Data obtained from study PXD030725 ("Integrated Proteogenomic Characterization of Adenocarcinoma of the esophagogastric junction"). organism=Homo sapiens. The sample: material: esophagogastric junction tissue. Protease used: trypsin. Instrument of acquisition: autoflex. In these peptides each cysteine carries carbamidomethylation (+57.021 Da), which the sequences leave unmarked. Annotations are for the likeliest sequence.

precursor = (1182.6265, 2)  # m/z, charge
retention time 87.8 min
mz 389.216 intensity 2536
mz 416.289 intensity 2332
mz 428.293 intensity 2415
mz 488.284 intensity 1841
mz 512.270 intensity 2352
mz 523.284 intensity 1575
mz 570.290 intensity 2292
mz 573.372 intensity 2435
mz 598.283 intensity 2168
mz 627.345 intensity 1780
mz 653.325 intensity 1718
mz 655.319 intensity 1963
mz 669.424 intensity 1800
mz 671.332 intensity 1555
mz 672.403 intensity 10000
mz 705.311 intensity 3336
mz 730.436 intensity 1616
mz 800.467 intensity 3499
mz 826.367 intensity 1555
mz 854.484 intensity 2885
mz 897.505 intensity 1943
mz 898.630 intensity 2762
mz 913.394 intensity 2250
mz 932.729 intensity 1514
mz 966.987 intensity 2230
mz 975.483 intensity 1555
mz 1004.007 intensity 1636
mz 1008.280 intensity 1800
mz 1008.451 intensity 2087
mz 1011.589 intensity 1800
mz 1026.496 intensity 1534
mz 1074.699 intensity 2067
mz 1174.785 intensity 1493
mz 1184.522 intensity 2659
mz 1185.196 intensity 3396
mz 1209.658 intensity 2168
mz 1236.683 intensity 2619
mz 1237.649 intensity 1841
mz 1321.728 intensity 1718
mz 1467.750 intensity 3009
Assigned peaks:
* 523.28 = y(4)+
* 826.37 = y(7)+
* 913.39 = y(8)+
* 1026.50 = y(9)+
* 1467.75 = y(13)+
* 570.29 = b(6)+
* 671.33 = b(7)+
* 897.51 = b(9)+
* 653.33 = b(7)-H2O+
* 1321.73 = b(13)-NH3+
Proposed sequence: VGADINTILITNLLSGMDYNVK, probability 0.90
Formula: C104H174N26O34S
Calculated monoisotopic mass: 2363.2406 Da
Precursor error: -0.9 ppm
Matched intensity: 20%
Backbone bonds with an ion: 7 of 21
Source protein: Collagen alpha-1(XIV) chain (COL14A1, Q05707)
Protein positions: 877-898
Cleavage: one end was not made by the enzyme